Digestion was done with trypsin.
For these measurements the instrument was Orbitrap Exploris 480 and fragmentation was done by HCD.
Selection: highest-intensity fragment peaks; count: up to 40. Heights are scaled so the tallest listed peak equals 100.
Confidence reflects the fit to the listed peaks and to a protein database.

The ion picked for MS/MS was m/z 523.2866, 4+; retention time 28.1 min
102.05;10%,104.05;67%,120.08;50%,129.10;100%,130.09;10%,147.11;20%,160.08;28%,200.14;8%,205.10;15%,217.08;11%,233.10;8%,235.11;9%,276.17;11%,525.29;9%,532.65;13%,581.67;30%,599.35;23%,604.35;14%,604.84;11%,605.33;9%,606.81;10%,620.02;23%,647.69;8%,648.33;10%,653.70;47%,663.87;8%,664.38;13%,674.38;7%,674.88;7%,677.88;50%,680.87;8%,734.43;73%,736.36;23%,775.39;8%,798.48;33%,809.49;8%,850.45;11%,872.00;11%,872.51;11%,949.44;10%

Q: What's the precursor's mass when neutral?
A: The calculation (m/z − 1.00728) × 4 returns 2089.117 Da.

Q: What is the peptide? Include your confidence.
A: MTDFKLFQNRPLPQNIK
ID confidence: confident

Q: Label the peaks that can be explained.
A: 129.10 (y(1)-H2O); 734.43 (y(12)^2); 104.05 (imm M); 677.88 (y(11)^2); 120.08 (imm F); 653.70 (y(16)^3); 798.48 (y(13)^2); 581.67 (y(14)^3); 599.35 (y(5)); 620.02 (y(15)^3); 147.11 (y(1)); 205.10 (a(2)); 604.35 (y(10)^2); 532.65 (y(13)^3); 276.17 (int(FK)); 872.00 (y(14)^2); 217.08 (int(TD)); 130.09 (y(1)-NH3); 809.49 (y(7)); 233.10 (b(2))